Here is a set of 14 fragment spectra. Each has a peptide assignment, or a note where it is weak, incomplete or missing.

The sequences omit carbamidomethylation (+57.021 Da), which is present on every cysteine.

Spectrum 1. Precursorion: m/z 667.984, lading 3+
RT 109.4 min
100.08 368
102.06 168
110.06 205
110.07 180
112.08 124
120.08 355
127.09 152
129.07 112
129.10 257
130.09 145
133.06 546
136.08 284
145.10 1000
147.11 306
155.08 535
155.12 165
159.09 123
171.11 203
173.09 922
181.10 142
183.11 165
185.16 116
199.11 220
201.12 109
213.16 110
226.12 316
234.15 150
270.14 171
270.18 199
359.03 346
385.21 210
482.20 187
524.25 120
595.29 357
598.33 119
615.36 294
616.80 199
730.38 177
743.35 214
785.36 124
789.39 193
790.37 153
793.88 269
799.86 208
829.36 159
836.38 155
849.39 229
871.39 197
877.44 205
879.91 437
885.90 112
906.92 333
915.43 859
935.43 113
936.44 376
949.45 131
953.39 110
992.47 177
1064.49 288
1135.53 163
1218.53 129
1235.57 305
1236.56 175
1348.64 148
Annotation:
y1 +N: 133.06
y5: 615.36
y6 +D: 730.38
y7 +F: 877.44
y8 +D: 992.47
y11 +GGE: 1235.57
y12 +L: 1348.64
y13²⁺ +H: 743.35
y14²⁺ +T: 793.88
y16²⁺ +GD: 879.91
y17²⁺ +A: 915.43
b2 +AT: 173.09
b16²⁺: 829.36
b17²⁺ +L: 885.90
b18²⁺ +V: 935.43
y5-NH3: 598.33
y11-NH3: 1218.53
y14-NH3²⁺: 785.36
y16-NH3²⁺: 871.39
y17-NH3²⁺: 906.92
b2-H2O: 155.08
b3-H2O: 226.12
a2: 145.10
int AG: 129.07
int LG: 171.11
int LV-CO: 185.16
int LV: 213.16
immonium E: 102.06
immonium H: 110.07
immonium F: 120.08
Sequences that fit:
- ATAGDTHLGGEDFDNRLVN (prob. 0.99)
Monoisotopic mass: 2000.9188 Da
Matched intensity: 56%

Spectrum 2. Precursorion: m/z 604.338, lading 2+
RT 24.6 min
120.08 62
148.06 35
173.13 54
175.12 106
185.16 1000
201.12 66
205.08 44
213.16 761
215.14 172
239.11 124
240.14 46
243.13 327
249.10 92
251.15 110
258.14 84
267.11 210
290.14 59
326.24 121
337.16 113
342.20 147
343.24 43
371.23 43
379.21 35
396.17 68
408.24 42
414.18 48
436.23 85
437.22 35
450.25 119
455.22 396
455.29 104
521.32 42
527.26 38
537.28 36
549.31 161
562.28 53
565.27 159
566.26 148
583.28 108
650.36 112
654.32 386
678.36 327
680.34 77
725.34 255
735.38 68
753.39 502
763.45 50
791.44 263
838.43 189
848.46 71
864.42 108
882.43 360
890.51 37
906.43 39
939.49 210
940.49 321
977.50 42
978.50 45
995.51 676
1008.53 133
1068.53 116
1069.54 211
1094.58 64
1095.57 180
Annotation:
y1 +E: 148.06
y2 +G: 205.08
y4 +HL: 455.22
y5 +Q: 583.28
y6 +A: 654.32
y7 +V: 753.39
y8 +E: 882.43
y9 +L: 995.51
y10 +V: 1094.58
b2 +LV: 213.16
b3 +L: 326.24
b4 +E: 455.29
b8: 890.51
y4-H2O: 437.22
y5-H2O: 565.27
y5-NH3: 566.26
y7-H2O: 735.38
y8-H2O: 864.42
y9-H2O: 977.50
y9-NH3: 978.50
a2: 185.16
int LE-CO: 215.14
int LE: 243.13
int HL: 251.15
int AQH: 337.16
int VLE: 342.20
int QHL: 379.21
int VAQH: 436.23
int AQHL: 450.25
Sequences that fit:
- LVLEVAQHLGE (prob. 0.99)
Monoisotopic mass: 1206.6608 Da
Matched intensity: 61%
Probable second peptide in the scan: HEFLIFEDR (2+, m/z 603.30): y1 175.12, b2 267.11, y2 290.14, b3 414.18, b4 527.26, y7 939.49, y8 1068.53

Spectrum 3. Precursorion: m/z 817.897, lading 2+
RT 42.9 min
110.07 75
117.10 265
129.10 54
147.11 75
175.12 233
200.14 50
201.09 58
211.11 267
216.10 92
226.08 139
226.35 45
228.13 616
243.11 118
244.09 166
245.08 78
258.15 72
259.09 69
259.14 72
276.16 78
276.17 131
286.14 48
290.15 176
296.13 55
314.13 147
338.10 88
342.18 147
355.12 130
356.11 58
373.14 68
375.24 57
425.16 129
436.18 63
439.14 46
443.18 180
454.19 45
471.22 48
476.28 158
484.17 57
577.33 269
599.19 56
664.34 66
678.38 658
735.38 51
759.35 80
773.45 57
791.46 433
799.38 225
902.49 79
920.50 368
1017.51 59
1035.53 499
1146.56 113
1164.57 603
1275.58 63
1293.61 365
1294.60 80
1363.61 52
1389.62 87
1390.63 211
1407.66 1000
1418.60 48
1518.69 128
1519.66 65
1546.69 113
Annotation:
y1 +R: 175.12
y2 +T: 276.17
y3 +V: 375.24
y4 +T: 476.28
y5 +T: 577.33
y6 +T: 678.38
y7 +I: 791.46
y8 +E: 920.50
y9 +D: 1035.53
y10 +E: 1164.57
y11 +E: 1293.61
y12 +N: 1407.66
b2 +VQ: 228.13
b3 +N: 342.18
b4 +E: 471.22
y2-NH3: 259.14
y7-H2O: 773.45
y8-H2O: 902.49
y9-H2O: 1017.51
y10-H2O: 1146.56
y12-NH3: 1390.63
y13-NH3: 1518.69
y13-H2O²⁺: 759.35
b2-NH3: 211.11
b4-NH3: 454.19
a2: 200.14
int NE-CO: 216.10
int NE-H2O: 226.08
int QN: 243.11
int NE: 244.09
int ED: 245.08
int EE: 259.09
int NEE-H2O: 355.12
int NEE: 373.14
Sequences that fit:
- VQNEEDEITTTVTR (prob. 0.99)
Monoisotopic mass: 1633.7795 Da
Matched intensity: 74%

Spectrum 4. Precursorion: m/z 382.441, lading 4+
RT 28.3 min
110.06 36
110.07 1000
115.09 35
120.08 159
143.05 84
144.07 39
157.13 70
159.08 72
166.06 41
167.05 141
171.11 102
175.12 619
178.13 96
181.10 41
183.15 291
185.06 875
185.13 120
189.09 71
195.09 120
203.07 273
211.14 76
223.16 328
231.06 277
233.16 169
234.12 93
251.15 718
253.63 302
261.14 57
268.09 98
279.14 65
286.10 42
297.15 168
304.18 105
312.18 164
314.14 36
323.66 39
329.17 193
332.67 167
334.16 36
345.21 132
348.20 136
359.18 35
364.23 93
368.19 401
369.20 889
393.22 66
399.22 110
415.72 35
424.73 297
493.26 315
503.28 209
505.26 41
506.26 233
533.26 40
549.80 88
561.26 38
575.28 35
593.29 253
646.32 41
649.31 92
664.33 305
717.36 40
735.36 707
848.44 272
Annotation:
y1 +R: 175.12
y2 +H: 312.18
y3 +G: 369.20
y4 +H: 506.26
y4²⁺: 253.63
y5 +S: 593.29
y5²⁺: 297.15
y6 +A: 664.33
y6²⁺: 332.67
y7 +A: 735.36
y7²⁺: 368.19
y8 +L: 848.44
y8²⁺: 424.73
y9²⁺ +H: 493.26
y9³⁺: 329.17
y10²⁺ +L: 549.80
y11³⁺ +P: 399.22
b2 +DD: 231.06
y5-H2O: 575.28
y6-H2O²⁺: 323.66
y7-H2O: 717.36
y7-H2O²⁺: 359.18
y8-H2O²⁺: 415.72
a2: 203.07
int LA-CO: 157.13
int AS: 159.08
int PL-CO: 183.15
int LA: 185.13
int HG: 195.09
int PL: 211.14
int LH-CO: 223.16
int LH: 251.15
int DTP: 314.14
int PLH: 348.20
int LHL: 364.23
int HLAA: 393.22
immonium H: 110.07
Sequences that fit:
- DDTPLHLAASHGHR (prob. 0.99)
Monoisotopic mass: 1525.7386 Da
Matched intensity: 76%

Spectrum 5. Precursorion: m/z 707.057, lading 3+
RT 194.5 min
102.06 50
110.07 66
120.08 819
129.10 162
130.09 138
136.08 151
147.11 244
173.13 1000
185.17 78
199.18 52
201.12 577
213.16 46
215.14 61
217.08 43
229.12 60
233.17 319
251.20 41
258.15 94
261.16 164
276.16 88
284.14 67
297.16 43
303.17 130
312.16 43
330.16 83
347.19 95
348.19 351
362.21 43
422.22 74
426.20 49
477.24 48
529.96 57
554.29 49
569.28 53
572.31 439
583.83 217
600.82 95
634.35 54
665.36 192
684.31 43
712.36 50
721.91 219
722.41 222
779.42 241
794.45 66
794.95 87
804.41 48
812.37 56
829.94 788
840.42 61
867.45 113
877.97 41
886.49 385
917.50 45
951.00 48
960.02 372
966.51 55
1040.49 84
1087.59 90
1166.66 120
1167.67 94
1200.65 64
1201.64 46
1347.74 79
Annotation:
y1 +K: 147.11
y2 +E: 276.16
y3 +A: 347.19
y6 +PGA: 572.31
y11: 1166.66
y11²⁺: 583.83
y12²⁺ +Y: 665.36
y13²⁺ +L: 721.91
y14²⁺ +D: 779.42
y15²⁺ +T: 829.94
y16²⁺ +L: 886.49
y17²⁺ +F: 960.02
b2 +SL: 201.12
b3 +F: 348.19
y1-H2O: 129.10
y1-NH3: 130.09
y2-H2O: 258.15
y3-NH3: 330.16
y6-H2O: 554.29
a2: 173.13
int VI-CO: 185.17
int VI: 213.16
int LT: 215.14
int TD: 217.08
int DL: 229.12
int LF-CO: 233.17
int LF: 261.16
int PGAA: 297.16
int FLT: 362.21
int PGAAE: 426.20
int FLTD: 477.24
immonium E: 102.06
immonium F: 120.08
immonium Y: 136.08
y13²⁺ 13C: 722.41
Sequences that fit:
- SLFLTDLYPERVIPGAAEK (prob. 0.99)
Monoisotopic mass: 2118.1361 Da
Matched intensity: 81%

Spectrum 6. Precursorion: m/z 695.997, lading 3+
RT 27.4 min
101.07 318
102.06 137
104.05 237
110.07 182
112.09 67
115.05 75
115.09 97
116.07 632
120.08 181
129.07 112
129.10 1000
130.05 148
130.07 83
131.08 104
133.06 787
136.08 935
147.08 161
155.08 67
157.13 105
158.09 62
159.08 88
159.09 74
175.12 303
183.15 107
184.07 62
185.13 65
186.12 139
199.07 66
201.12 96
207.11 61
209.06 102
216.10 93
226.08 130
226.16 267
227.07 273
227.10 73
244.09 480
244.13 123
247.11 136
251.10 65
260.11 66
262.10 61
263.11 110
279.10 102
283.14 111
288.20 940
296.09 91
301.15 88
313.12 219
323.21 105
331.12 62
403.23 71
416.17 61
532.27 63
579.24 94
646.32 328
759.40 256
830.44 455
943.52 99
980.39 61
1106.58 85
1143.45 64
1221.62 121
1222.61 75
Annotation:
y1 +R: 175.12
y2 +L: 288.20
y3 +D: 403.23
y4 +E: 532.27
y5 +N: 646.32
y6 +L: 759.40
y7 +A: 830.44
y8 +I: 943.52
y9 +Y: 1106.58
y10 +D: 1221.62
b2 +DQ: 244.09
b3 +S: 331.12
b9: 980.39
b10 +Y: 1143.45
y1-NH3: 158.09
b2-H2O: 226.08
b2-NH3: 227.07
b3-H2O: 313.12
a2: 216.10
int SA-CO: 131.08
int IA-CO: 157.13
int SA: 159.08
int IA: 185.13
int GK: 186.12
int KD: 244.13
int YD-CO: 251.10
int YD: 279.10
int DGK: 301.15
int DGKD: 416.17
immonium Q: 101.07
immonium E: 102.06
immonium R-NH3: 112.09
immonium Y: 136.08
Sequences that fit:
- DQSAYDGKDYIALNEDLR (prob. 0.99)
Monoisotopic mass: 2084.9651 Da
Matched intensity: 54%

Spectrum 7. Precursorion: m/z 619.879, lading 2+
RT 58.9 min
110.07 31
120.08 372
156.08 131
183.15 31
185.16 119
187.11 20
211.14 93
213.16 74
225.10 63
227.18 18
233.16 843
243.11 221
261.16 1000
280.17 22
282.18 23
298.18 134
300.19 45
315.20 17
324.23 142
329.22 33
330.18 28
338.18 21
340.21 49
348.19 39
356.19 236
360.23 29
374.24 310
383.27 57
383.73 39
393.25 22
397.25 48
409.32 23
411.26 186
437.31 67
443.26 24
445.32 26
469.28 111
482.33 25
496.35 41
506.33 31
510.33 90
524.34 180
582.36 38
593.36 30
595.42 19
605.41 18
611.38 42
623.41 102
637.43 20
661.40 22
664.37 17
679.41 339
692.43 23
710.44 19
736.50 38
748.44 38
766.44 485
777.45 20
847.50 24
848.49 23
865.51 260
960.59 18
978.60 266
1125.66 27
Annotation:
y1 +H: 156.08
y2 +S: 243.11
y3 +I: 356.19
y4 +I: 469.28
y5 +L: 582.36
y6 +P: 679.41
y6²⁺: 340.21
y7 +S: 766.44
y7²⁺: 383.73
y8 +V: 865.51
y9 +L: 978.60
y10 +F: 1125.66
b2 +LF: 261.16
b3 +L: 374.24
y2-H2O: 225.10
y3-H2O: 338.18
y6-H2O: 661.40
y7-H2O: 748.44
y8-H2O: 847.50
y9-H2O: 960.59
a2: 233.16
int PL-CO: 183.15
int LV-CO: 185.16
int VS: 187.11
int PL: 211.14
int LV: 213.16
int LI: 227.18
int SPL-H2O: 280.17
int LVS-H2O: 282.18
int SPL: 298.18
int LVS: 300.19
int PLI: 324.23
int FLV: 360.23
int LVSP: 397.25
int SPLI: 411.26
int PLII: 437.31
int PLIIS: 524.34
immonium H: 110.07
immonium F: 120.08
Sequences that fit:
- LFLVSPLIISH (prob. 0.99)
Monoisotopic mass: 1237.7434 Da
Matched intensity: 88%

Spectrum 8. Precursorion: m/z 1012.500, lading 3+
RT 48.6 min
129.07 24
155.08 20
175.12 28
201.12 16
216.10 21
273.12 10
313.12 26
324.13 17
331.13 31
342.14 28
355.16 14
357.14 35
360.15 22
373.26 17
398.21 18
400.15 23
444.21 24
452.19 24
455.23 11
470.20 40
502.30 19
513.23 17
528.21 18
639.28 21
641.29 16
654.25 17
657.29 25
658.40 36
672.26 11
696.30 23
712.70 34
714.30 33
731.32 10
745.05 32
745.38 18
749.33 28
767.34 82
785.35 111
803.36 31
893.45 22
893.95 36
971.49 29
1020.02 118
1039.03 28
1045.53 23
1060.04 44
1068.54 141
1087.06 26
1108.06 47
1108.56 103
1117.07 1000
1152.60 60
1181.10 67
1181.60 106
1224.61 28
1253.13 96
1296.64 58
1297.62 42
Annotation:
y1 +R: 175.12
y3 +VV: 373.26
y4 +E: 502.30
y5 +R: 658.40
y8 +EEE: 1045.53
y17²⁺: 893.45
y19²⁺ +GV: 971.49
y20²⁺ +P: 1020.02
y21²⁺ +P: 1068.54
y22²⁺ +P: 1117.07
y23²⁺ +A: 1152.60
y24²⁺ +G: 1181.10
y25²⁺ +S: 1224.61
y26²⁺ +G: 1253.13
y27²⁺ +S: 1296.64
b2 +GA: 129.07
b3 +S: 216.10
b4 +D: 331.13
b5 +L: 444.21
b10: 803.36
y22-H2O²⁺: 1108.06
y22-NH3²⁺: 1108.56
b4-H2O: 313.12
b6-H2O: 513.23
b8-H2O: 657.29
b10-H2O: 785.35
int PG: 155.08
int LS: 201.12
int GSGA: 273.12
y17²⁺ 13C: 893.95
y24²⁺ 13C: 1181.60
Sequences that fit:
- GASDLSGSGAPPPGVGAQAAAAAEEEEREVVR (prob. 0.99)
Monoisotopic mass: 3034.4592 Da
Matched intensity: 77%

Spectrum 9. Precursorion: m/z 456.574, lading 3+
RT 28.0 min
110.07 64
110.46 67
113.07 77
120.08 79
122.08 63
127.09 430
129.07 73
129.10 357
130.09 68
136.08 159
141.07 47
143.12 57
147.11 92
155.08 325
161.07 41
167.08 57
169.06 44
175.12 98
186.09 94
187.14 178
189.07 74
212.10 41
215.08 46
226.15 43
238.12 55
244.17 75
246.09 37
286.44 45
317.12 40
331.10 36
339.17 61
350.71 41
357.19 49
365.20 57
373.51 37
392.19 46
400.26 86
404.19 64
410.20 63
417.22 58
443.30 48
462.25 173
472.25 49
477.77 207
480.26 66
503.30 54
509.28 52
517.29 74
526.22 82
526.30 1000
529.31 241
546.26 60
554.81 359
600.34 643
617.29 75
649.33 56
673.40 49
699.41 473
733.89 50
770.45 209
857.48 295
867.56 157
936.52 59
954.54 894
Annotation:
y1 +K: 147.11
y2 +P: 244.17
y3 +R: 400.26
y4 +E: 529.31
y5 +A: 600.34
y6 +V: 699.41
y7 +A: 770.45
y8 +S: 857.48
y9 +P: 954.54
y9²⁺: 477.77
y10²⁺ +P: 526.30
y11²⁺ +G: 554.81
b2 +AG: 129.07
b4 +MG: 317.12
y1-H2O: 129.10
y1-NH3: 130.09
y2-H2O: 226.15
y9-H2O: 936.52
y10-H2O²⁺: 517.29
int GP-CO: 127.09
int GP: 155.08
int GM-CO: 161.07
int GM: 189.07
int GMG: 246.09
int GPPS: 339.17
int AER: 357.19
Sequences that fit:
- AGMGPPSAVAERPK (prob. 0.99)
Monoisotopic mass: 1366.7027 Da
Matched intensity: 70%

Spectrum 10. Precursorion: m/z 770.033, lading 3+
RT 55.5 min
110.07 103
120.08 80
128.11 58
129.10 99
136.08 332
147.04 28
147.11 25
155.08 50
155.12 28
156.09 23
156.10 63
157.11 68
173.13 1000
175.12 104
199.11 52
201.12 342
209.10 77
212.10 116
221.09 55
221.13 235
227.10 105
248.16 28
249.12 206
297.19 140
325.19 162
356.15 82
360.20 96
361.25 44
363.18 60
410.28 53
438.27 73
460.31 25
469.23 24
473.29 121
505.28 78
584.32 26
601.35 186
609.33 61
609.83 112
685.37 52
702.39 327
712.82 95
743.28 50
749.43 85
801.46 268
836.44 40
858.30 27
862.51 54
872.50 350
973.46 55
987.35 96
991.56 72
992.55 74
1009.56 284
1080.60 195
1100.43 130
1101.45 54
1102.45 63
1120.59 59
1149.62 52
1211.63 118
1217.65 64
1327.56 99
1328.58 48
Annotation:
y1 +R: 175.12
y3 +AN: 360.20
y4 +L: 473.29
y5 +Q: 601.35
y6 +T: 702.39
y7 +V: 801.46
y8 +A: 872.50
y9 +H: 1009.56
y9²⁺: 505.28
y10 +A: 1080.60
y11 +M: 1211.63
y18²⁺: 973.46
y1-H2O: 157.11
y5-NH3: 584.32
y6-NH3: 685.37
y9-H2O: 991.56
immonium H: 110.07
immonium Y: 136.08
Sequences that fit:
- [+43.0058]-VYGGGCSEMLMAHAVTQLANR (prob. 0.99)
Monoisotopic mass: 2307.0558 Da
Matched intensity: 38%

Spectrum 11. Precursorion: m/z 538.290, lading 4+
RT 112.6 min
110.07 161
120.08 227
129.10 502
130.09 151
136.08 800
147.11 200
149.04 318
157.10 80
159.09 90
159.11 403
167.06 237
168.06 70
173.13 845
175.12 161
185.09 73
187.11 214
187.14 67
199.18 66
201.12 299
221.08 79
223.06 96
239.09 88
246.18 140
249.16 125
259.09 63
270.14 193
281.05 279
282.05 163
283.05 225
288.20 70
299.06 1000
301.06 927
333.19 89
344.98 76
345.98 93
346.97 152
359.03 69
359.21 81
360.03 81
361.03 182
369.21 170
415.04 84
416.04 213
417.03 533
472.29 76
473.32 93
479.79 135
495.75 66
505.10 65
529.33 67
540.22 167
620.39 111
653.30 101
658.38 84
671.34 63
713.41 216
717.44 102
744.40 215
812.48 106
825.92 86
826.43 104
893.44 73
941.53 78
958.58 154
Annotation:
y1 +K: 147.11
y2 +V: 246.18
y8: 958.58
y8²⁺: 479.79
y9²⁺ +V: 529.33
y11²⁺ +EE: 658.38
y13²⁺ +GD: 744.40
y14²⁺ +Y: 825.92
b2 +SI: 201.12
y1-H2O: 129.10
y1-NH3: 130.09
b3-H2O: 270.14
b4-H2O: 369.21
a2: 173.13
int PRSPFK: 713.41
immonium F: 120.08
immonium Y: 136.08
y14²⁺ 13C: 826.43
Sequences that fit:
- SISVLYGDEEVPRSPFKVK (prob. 0.90)
Monoisotopic mass: 2149.1419 Da
Matched intensity: 37%

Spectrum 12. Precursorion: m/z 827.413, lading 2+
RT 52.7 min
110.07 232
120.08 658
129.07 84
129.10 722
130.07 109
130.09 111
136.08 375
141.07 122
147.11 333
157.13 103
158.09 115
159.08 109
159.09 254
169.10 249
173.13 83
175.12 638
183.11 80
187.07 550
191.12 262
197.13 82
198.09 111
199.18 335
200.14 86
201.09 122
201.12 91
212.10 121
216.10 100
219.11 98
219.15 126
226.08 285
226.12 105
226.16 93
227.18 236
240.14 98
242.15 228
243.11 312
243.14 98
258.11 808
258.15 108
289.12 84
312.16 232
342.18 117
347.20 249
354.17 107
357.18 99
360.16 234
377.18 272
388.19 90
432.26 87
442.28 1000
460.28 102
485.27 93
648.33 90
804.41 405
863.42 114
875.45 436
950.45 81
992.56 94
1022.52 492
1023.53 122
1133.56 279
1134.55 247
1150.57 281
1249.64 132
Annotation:
y1 +K: 147.11
y3 +AE: 347.20
y4 +L: 460.28
y7 +SQE: 804.41
y8 +A: 875.45
y9 +F: 1022.52
y10 +Q: 1150.57
y11 +V: 1249.64
b2 +GE: 187.07
b3 +A: 258.11
y1-H2O: 129.10
y1-NH3: 130.09
y2-H2O: 258.15
y10-NH3: 1133.56
a2: 159.08
immonium F: 120.08
Sequences that fit:
- GEAFVQFASQELAEK (prob. 0.50)
- GEAFVQFASQEIAEK (prob. 0.50)
Leucine and isoleucine cannot be told apart here.

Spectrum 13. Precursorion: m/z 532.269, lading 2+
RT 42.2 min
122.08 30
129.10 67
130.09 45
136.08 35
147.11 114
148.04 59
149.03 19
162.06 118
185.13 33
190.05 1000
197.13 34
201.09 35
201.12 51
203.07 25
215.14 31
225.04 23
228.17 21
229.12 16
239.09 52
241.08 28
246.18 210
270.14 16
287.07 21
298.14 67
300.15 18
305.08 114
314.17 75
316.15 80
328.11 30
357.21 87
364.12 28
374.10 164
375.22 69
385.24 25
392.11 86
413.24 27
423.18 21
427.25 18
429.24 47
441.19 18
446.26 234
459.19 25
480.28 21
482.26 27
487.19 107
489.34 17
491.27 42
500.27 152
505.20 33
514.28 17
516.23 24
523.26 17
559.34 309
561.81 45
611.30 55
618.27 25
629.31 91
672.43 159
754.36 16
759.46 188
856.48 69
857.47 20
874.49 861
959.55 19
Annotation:
y1 +K: 147.11
y2 +V: 246.18
y3 +E: 375.22
y4 +A: 446.26
y5 +I: 559.34
y6 +I: 672.43
y7 +S: 759.46
y8 +D: 874.49
b1 +[+42.0106]-M[+15.9949]: 190.05
b2 +D: 305.08
b3 +S: 392.11
b4 +I: 505.20
b5 +I: 618.27
y1-H2O: 129.10
y1-NH3: 130.09
y2-H2O: 228.17
y3-H2O: 357.21
y4-NH3: 429.24
y8-H2O: 856.48
b2-CH4SO: 241.08
b2-H2O: 287.07
b3-CH4SO: 328.11
b3-H2O: 374.10
b4-H2O: 487.19
b7-CH4SO: 754.36
a1: 162.06
a3: 364.12
prec-CH4SO²⁺: 500.27
prec-H2O²⁺: 523.26
int IA: 185.13
int AE: 201.09
int SI: 201.12
int DS: 203.07
int EV: 229.12
int DSI-H2O: 298.14
int AEV: 300.15
int IAE: 314.17
int DSI: 316.15
int SIIA: 385.24
int IAEV: 413.24
int IIAE: 427.25
Sequences that fit:
- [+42.0106]-M[+15.9949]DSIIAEVK (prob. 0.99)
Monoisotopic mass: 1062.5267 Da
Matched intensity: 87%

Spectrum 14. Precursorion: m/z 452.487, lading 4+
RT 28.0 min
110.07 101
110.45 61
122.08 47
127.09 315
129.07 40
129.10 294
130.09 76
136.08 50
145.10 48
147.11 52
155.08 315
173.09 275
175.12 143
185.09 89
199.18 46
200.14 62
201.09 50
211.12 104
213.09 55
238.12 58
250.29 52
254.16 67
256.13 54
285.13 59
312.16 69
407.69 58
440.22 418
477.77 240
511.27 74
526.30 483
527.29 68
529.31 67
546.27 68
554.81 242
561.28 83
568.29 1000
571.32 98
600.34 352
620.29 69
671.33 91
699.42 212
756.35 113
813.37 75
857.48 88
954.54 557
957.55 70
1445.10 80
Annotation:
y1 +K: 147.11
y4 +ERP: 529.31
y5 +A: 600.34
y6 +V: 699.42
y8 +SA: 857.48
y9 +P: 954.54
y9²⁺: 477.77
y10²⁺ +P: 526.30
y11²⁺ +G: 554.81
b4: 440.22
b5 +A: 511.27
b5²⁺: 256.13
b6 +G: 568.29
b8 +MG: 756.35
y1-H2O: 129.10
y1-NH3: 130.09
b2-NH3: 211.12
int GP-CO: 127.09
int AG: 129.07
int GP: 155.08
int AE-CO: 173.09
int PS: 185.09
int AE: 201.09
int PD: 213.09
int RP: 254.16
Sequences that fit:
- ARPDAGMGPPSAVAERPK (prob. 0.99)
Monoisotopic mass: 1805.9207 Da
Matched intensity: 78%

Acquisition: Taxon: Homo sapiens. How were the ions fragmented? By HCD.